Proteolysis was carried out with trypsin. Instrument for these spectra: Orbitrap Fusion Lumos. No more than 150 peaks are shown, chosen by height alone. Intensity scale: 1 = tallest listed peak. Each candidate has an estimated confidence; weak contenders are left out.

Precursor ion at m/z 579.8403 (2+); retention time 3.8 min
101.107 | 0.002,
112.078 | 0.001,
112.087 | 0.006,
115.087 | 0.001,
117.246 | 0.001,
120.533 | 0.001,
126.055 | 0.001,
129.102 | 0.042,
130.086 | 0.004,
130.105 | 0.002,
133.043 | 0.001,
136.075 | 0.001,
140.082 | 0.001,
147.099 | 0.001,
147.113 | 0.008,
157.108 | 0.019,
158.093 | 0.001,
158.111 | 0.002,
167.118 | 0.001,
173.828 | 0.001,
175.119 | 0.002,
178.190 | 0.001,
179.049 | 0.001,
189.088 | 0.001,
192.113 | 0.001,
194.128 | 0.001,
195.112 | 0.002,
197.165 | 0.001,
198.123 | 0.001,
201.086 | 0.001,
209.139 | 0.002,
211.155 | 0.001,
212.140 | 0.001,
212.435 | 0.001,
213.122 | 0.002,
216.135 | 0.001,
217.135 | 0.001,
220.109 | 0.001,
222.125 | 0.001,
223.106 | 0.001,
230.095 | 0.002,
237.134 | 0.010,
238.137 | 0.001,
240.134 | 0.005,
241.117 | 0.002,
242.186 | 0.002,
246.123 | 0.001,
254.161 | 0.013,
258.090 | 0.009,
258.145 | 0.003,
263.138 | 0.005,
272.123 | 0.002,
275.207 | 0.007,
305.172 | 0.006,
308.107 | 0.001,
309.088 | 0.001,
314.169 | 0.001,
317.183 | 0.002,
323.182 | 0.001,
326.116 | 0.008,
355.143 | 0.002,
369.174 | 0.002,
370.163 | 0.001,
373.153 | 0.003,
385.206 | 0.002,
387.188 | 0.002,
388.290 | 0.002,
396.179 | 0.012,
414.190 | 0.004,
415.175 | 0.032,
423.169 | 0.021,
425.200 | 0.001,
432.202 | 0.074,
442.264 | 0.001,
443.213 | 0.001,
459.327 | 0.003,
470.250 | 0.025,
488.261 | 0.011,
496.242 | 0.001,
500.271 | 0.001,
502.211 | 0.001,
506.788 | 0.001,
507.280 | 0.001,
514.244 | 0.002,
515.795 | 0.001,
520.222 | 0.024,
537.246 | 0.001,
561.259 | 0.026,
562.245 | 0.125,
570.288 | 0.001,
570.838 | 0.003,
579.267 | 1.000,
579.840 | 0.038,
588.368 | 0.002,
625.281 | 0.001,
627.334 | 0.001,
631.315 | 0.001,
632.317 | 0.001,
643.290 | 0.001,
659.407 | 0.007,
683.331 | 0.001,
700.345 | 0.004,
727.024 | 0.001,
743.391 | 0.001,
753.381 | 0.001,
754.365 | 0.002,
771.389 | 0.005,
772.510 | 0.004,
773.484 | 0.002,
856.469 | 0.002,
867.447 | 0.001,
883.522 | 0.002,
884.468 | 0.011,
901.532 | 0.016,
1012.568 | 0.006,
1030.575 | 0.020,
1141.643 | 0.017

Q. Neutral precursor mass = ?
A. Computed: 1157.666 Da. Method: (m/z − 1.00728) × 2.

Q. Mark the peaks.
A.
ion	m/z
y1 +K	147.11
y2 +K	275.21
y3 +L	388.29
y4 +A	459.33
y5 +E	588.37
y6 +A	659.41
y8 +EL	901.53
y9 +E	1030.58
y9++	515.80
b2 +KE	258.15
b3 +E	387.19
b4 +L	500.27
b6 +AE	700.35
b7 +A	771.39
b8 +L	884.47
b9 +K	1012.57
b9++	506.79
y1-H2O	129.10
y1-NH3	130.09
y8-H2O	883.52
y8-H2O++	442.26
y9-NH3++	507.28
b2-H2O	240.13
b2-NH3	241.12
b3-H2O	369.17
b3-NH3	370.16
b6-NH3	683.33
b7-H2O	753.38
b7-NH3	754.37
b8-NH3	867.45
a1	101.11
a7	743.39
parent-H2O++	570.84
parent++	579.84
y1-H2O isotope	130.11

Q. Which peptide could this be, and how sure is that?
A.
  KEELAEALKK (confidence 99%)

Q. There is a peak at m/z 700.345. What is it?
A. m/z 700.345 is assigned as b6, that is, the first 6 residues (KEELAE), charge 1+.

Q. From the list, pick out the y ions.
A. y1, y2, y3, y4, y5, y6, y8 and y9.

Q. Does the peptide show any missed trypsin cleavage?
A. Missed after K1 and K9; count 2.